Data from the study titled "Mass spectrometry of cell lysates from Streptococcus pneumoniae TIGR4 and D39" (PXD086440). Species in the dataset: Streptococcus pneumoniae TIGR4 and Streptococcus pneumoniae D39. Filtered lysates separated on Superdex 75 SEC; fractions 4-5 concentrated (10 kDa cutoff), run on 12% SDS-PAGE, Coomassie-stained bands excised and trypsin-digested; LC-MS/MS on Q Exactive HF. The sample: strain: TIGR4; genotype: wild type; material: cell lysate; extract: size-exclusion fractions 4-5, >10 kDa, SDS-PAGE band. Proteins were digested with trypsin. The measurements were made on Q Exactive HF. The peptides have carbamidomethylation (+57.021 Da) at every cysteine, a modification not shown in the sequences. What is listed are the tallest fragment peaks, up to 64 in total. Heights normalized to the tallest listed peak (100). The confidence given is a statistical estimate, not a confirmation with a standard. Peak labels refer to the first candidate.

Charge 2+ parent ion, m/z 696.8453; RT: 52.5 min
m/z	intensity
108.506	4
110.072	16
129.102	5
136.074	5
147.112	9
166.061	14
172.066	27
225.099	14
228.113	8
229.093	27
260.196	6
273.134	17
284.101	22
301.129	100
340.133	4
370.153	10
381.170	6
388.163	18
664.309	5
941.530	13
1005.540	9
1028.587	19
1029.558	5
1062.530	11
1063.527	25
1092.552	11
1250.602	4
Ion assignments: {"147.112": "y1 +K", "260.196": "y2 +L", "1005.540": "y9", "1092.552": "y10 +S", "301.129": "b2 +YH", "388.163": "b3 +S", "129.102": "y1-H2O", "941.530": "y9-CH4SO", "370.153": "b3-H2O", "273.134": "a2", "225.099": "int HS", "110.072": "imm. H", "136.074": "imm. Y"}
Ranked matches:
* YHSPAEM(+15.99)TSLLK (highly likely)
Modifications: oxidation on M7 | Calculated mass: 1391.6755 Da | Bonds covered: 4 of 11 | Protein match: Polysaccharide pyruvyl transferase domain-containing protein (SP_0355, A0A0H2UNJ0) | Location: 252-263 | Organism: Streptococcus pneumoniae | Precursor neutral mass: 1391.676 Da | Residues the ladder does not order: Y1-H2, P4-L10